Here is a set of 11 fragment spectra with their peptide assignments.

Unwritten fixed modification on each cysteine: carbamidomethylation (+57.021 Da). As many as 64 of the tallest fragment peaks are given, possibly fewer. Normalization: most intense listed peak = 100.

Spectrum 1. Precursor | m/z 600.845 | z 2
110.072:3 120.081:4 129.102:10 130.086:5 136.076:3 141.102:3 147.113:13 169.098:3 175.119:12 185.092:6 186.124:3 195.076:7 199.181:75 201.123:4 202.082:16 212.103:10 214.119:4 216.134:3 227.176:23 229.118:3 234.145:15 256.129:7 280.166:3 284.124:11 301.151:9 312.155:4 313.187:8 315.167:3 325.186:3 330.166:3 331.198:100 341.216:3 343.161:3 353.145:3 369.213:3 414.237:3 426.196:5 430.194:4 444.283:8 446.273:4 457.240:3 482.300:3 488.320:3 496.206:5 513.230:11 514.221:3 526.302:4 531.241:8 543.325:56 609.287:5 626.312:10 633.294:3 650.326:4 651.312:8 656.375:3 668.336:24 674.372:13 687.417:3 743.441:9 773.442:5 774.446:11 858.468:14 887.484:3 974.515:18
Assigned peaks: y1 (147.113), y2 (234.145), y3 (331.198), y4 (444.283), y6 (674.372), y7 (773.442), y8 (887.484), y9 (974.515), b2 (227.176), y1-H2O (129.102), y1-NH3 (130.086), y2-H2O (216.134), y3-H2O (313.187), a2 (199.181), int. PS (185.092), int. NV-CO (186.124), int. LS (201.123), int. SN (202.082), int. NV (214.119), int. VE (229.118), int. SNV (301.151), int. VET-H2O (312.155), int. LSN (315.167), int. VET (330.166), int. NVE (343.161), int. LSNV (414.237), int. SNVE (430.194)
Rank 1: LLSNVETIPSK
Reliability: secure
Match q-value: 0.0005

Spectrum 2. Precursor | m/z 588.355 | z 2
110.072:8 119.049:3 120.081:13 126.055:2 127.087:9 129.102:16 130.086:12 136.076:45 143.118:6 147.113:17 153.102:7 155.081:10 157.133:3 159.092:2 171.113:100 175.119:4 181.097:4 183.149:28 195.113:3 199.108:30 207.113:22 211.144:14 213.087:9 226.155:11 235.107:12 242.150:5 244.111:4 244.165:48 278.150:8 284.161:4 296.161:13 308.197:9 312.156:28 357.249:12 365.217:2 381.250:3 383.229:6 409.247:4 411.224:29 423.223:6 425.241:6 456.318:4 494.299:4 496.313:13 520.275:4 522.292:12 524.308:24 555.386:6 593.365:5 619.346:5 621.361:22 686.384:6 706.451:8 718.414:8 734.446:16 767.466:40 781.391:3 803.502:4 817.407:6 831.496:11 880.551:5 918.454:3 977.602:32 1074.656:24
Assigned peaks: y1 (147.113), y2 (244.165), y3 (357.249), y4 (456.318), y5 (555.386), y7 (767.466), y8 (880.551), y9 (977.602), y10 (1074.656), b2 (199.108), b3 (296.161), b4 (409.247), y1-H2O (129.102), y1-NH3 (130.086), y2-H2O (226.155), b2-H2O (181.097), b3-H2O (278.150), a2 (171.113), a4 (381.250), int. PL-CO (183.149), int. PP (195.113), int. PL (211.144), int. PD (213.087), int. PPL (308.197), int. PDV (312.156), int. PDVV (411.224), int. PLPD (423.223), int. LPDV (425.241), int. PPLPD (520.275), int. PLPDV (522.292), int. PDVVL (524.308), int. PPLPDV (619.346), int. PLPDVV (621.361)
Rank 1: TPPLPDVVLPK
Reliability: secure
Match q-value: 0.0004

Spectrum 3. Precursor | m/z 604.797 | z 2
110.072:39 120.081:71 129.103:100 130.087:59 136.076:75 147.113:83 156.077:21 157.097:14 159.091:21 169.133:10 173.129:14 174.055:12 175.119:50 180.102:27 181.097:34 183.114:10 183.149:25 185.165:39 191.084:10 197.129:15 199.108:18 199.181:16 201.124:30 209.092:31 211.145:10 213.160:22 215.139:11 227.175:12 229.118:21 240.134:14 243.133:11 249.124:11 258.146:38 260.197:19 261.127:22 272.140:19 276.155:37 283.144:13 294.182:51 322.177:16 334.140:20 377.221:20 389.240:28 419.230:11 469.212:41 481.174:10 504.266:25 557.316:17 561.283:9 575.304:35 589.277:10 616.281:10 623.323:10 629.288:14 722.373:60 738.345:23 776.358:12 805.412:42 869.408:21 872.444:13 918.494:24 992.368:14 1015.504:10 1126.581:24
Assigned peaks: y1 (147.113), y2 (276.155), y3 (389.240), y4 (504.266), y5 (575.304), y6 (722.373), y7 (869.408), y1-H2O (129.103), y1-NH3 (130.087), y2-H2O (258.146), y7-CH4SO (805.412), y8-CH4SO (918.494), b2-H2O (209.092), b3-H2O (322.177), b4-H2O (469.212), b5-H2O (616.281), a2 (199.108), int. FAD (334.140), int. M(ox)FAD (481.174), imm. F (120.081)
Rank 1: EPLM(ox)FADIEK
Reliability: secure
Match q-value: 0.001

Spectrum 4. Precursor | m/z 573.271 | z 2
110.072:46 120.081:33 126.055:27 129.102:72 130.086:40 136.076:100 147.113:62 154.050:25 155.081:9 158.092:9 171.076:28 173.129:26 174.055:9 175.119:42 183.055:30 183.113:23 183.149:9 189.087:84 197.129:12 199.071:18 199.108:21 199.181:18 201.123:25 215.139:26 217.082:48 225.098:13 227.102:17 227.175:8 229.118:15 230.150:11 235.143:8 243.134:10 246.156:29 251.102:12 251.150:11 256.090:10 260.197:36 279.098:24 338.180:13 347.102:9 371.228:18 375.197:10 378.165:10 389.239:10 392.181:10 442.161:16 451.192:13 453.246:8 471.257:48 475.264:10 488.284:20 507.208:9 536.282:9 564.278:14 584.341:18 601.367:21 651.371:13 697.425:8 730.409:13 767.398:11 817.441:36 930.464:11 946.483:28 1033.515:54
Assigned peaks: y1 (147.113), y2 (260.197), y3 (389.239), y5 (651.371), b2 (217.082), y1-H2O (129.102), y1-NH3 (130.086), y3-H2O (371.228), b2-H2O (199.071), a2 (189.087), int. DYV (378.165), int. YVE (392.181), int. YDY (442.161), int. DYVE (507.208), imm. Y (136.076)
Rank 1: SEYDYVELK
Reliability: secure
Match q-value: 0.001

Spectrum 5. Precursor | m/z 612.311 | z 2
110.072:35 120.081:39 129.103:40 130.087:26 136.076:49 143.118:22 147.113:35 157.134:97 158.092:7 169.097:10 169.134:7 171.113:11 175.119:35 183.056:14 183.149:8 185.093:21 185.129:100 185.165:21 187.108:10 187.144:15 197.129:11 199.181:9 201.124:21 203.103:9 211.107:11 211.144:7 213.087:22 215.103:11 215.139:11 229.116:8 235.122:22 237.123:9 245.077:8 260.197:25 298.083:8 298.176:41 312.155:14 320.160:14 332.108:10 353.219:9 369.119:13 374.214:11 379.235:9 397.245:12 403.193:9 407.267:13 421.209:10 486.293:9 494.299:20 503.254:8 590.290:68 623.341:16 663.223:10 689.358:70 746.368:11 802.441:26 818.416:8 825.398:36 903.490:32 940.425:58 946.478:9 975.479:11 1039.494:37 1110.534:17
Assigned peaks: y1 (147.113), y2 (260.197), y3 (407.267), y4 (494.299), y5 (623.341), y7 (825.398), y8 (940.425), y9 (1039.494), y10 (1110.534), b2 (185.129), y1-H2O (129.103), y1-NH3 (130.087), a2 (157.134), int. SDE (332.108), imm. F (120.081)
Rank 1: LAVDSDESFIK
Reliability: secure
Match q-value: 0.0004

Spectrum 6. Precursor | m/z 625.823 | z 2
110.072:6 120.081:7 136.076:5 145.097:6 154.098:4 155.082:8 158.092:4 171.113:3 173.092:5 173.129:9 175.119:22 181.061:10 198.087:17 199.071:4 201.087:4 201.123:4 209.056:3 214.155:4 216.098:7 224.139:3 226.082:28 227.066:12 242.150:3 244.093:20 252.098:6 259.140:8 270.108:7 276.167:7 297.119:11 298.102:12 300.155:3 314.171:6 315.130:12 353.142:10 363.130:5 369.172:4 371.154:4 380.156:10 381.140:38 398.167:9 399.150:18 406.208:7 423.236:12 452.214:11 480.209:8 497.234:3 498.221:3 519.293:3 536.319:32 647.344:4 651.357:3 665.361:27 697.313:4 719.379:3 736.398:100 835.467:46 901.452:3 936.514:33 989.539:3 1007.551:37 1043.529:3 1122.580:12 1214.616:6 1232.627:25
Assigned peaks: y1 (175.119), y2 (276.167), y3 (423.236), y4 (536.319), y5 (665.361), y6 (736.398), y7 (835.467), y8 (936.514), y9 (1007.551), y10 (1122.580), b2 (244.093), b3 (315.130), y1-NH3 (158.092), y2-NH3 (259.140), y3-NH3 (406.208), y4-NH3 (519.293), y6-NH3 (719.379), y9-H2O (989.539), b2-H2O (226.082), b2-NH3 (227.066), b3-H2O (297.119), b3-NH3 (298.102), b4-H2O (398.167), b4-NH3 (399.150), b5-H2O (497.234), b5-NH3 (498.221), b7-H2O (697.313), a2 (216.098), int. AT-CO (145.097), int. AT-H2O (155.082), int. VA (171.113), int. AT (173.092), int. TV-CO (173.129), int. AE (201.087), int. TV (201.123), int. VAE (300.155), int. AEL (314.171), imm. F (120.081)
Rank 1: QDATVAELFTR
Reliability: secure
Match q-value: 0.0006

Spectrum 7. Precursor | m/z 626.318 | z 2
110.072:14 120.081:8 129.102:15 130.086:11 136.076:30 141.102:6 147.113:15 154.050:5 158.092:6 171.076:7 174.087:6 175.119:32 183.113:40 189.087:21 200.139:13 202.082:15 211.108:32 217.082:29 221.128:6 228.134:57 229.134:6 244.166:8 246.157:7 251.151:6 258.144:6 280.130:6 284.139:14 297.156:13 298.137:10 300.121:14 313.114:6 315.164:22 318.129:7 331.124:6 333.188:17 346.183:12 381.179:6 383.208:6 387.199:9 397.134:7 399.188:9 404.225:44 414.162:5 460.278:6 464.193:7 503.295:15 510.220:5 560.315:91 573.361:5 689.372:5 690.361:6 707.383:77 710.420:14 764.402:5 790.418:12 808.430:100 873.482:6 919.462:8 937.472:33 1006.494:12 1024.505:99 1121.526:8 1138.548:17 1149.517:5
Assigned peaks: y1 (175.119), y2 (246.157), y3 (333.188), y4 (404.225), y5 (503.295), y6 (560.315), y7 (707.383), y8 (808.430), y9 (937.472), y10 (1024.505), y11 (1138.548), b2 (228.134), b3 (315.164), y1-NH3 (158.092), y4-NH3 (387.199), y7-H2O (689.372), y7-NH3 (690.361), y8-H2O (790.418), y11-NH3 (1121.526), b2-NH3 (211.108), b3-H2O (297.156), b3-NH3 (298.137), a2 (200.139), int. NS-CO (174.087), int. SE-CO (189.087), int. NS (202.082), int. SE (217.082), int. VAS (258.144), int. SET-H2O (300.121), int. NSE-H2O (313.114), int. SET (318.129), int. NSE (331.124), imm. F (120.081)
Rank 1: LNSETFGVASAR
Reliability: secure
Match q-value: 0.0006

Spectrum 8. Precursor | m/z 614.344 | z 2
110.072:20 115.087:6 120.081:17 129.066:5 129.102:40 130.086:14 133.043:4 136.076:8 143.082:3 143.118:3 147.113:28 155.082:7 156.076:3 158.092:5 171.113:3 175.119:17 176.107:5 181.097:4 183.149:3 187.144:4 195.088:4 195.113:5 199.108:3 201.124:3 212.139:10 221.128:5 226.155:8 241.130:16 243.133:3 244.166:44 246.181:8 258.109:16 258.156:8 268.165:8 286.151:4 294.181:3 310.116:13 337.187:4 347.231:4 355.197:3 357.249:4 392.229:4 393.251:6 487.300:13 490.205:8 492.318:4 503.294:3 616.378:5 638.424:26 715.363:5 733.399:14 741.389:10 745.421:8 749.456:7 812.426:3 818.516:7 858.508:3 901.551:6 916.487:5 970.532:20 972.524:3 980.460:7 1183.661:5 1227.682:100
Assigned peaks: y1 (175.119), y5 (487.300), y7^2+ (337.187), y10 (970.532), b2 (258.156), b7 (741.389), b8 (812.426), y1-NH3 (158.092), y3-NH3 (286.151), b2-NH3 (241.130), prec (1227.682)
Rank 1: TRPSLADALGAR
Reliability: probable
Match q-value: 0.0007

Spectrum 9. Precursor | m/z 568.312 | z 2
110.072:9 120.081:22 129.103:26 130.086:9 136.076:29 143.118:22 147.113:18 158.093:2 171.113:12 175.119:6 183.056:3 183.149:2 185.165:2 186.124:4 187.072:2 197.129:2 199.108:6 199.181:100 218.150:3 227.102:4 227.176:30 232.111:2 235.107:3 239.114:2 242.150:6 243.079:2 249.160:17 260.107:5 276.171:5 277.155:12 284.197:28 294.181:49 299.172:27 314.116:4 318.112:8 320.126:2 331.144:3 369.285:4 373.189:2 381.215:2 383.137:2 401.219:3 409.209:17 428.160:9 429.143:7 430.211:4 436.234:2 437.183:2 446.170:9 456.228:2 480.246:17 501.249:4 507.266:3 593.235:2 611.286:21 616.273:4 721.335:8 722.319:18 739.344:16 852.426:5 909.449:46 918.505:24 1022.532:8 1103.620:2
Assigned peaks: y1 (147.113), y2 (294.181), y3 (409.209), y4 (480.246), y5 (611.286), y6 (739.344), y7 (852.426), y8 (909.449), y9 (1022.532), b2 (227.176), b3 (284.197), y1-H2O (129.103), y1-NH3 (130.086), y2-H2O (276.171), y2-NH3 (277.155), y6-H2O (721.335), y6-NH3 (722.319), a2 (199.181), int. LG-CO (143.118), int. LG (171.113), int. AD (187.072), int. QM-CO (232.111), int. IQ (242.150), int. QM (260.107), int. GIQ (299.172), int. MAD (318.112), int. QMA (331.144), int. IQM (373.189), int. GIQM (430.211), int. QMAD (446.170), imm. F (120.081)
Rank 1: LLGIQMADFK
Reliability: secure
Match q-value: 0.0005 | Organism: Spodoptera frugiperda

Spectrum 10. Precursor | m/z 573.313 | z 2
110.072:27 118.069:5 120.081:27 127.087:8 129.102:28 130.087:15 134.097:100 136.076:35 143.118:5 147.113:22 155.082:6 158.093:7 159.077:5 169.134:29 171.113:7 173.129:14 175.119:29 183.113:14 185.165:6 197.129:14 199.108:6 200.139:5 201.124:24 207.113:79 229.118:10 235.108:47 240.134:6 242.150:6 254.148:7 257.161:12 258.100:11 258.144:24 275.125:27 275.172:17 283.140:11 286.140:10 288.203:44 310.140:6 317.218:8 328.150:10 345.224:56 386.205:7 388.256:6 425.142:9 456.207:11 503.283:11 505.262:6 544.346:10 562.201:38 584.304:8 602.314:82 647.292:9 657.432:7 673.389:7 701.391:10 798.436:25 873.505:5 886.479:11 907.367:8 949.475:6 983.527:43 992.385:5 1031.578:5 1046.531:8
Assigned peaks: y1 (147.113), y2 (275.172), y4 (505.262), y5 (602.314), y7 (798.436), b2 (235.108), y1-H2O (129.102), y1-NH3 (130.087), y2-H2O (257.161), y2-NH3 (258.144), y3-H2O (386.205), y5-H2O (584.304), a2 (207.113), int. PTE-H2O (310.140), int. PTE (328.150), int. PTEQ (456.207), imm. F (120.081)
Rank 1: SFIPVPTEQK
Reliability: secure
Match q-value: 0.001 | Organism: Spodoptera frugiperda

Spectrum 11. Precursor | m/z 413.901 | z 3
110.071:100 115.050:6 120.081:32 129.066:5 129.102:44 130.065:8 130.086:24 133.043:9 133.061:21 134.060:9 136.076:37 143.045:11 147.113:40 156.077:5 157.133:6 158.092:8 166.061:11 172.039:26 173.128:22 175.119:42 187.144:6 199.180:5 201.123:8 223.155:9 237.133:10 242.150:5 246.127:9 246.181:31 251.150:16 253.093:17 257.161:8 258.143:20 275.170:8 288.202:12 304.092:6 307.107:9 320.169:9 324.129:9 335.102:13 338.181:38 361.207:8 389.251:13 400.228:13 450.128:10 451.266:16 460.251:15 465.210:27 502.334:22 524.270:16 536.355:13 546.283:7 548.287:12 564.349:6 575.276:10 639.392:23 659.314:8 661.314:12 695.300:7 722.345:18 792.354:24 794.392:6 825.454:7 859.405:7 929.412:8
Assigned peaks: y1 (147.113), y2 (275.170), y4 (548.287), b2 (201.123), b3 (338.181), b4 (451.266), b5 (564.349), y1-H2O (129.102), y1-NH3 (130.086), y2-H2O (257.161), y2-NH3 (258.143), y5-NH3 (659.314), b3-H2O (320.169), a2 (173.128), a5 (536.355), imm. H (110.071), imm. C(cam) (133.043)
Rank 1: TVHLLQCLQK
Reliability: secure
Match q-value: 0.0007

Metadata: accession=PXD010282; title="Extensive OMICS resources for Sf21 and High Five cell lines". Species in the dataset: Spodoptera frugiperda and Trichoplusia ni. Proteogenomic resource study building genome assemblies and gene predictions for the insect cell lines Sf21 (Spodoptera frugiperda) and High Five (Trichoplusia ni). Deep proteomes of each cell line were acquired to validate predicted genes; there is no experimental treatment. Protein cleavage by trypsin. These are deconvoluted peaks, so an ion of higher charge, the precursor included, can appear at its 1+ m/z.